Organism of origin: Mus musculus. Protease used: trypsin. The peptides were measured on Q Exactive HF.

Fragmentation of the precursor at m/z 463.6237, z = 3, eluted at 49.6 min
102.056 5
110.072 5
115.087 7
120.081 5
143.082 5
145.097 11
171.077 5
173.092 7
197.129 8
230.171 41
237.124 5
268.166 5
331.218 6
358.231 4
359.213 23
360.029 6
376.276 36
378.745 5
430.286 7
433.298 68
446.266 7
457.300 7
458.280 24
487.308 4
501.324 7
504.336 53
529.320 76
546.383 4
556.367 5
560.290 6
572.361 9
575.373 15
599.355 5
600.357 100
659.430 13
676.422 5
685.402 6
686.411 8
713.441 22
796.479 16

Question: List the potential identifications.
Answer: {"[+229.1629]-EVAALTAAGK[+229.1629]": 0.99}

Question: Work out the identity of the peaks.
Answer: 102.056 = Imm-E, 115.087 = AA-CO internal, 143.082 = AA internal, 145.097 = TA-CO internal, 173.092 = TA internal, 230.171 = cleaved tag, 331.218 = a1, 359.213 = b1, 376.276 = y1, 430.286 = a2, 433.298 = y2, 458.280 = b2, 487.308 = y3-NH3, 501.324 = a3, 504.336 = y3, 529.320 = b3, 572.361 = a4, 575.373 = y4, 600.357 = b4, 676.422 = y5, 713.441 = b5, 796.479 = b6-H2O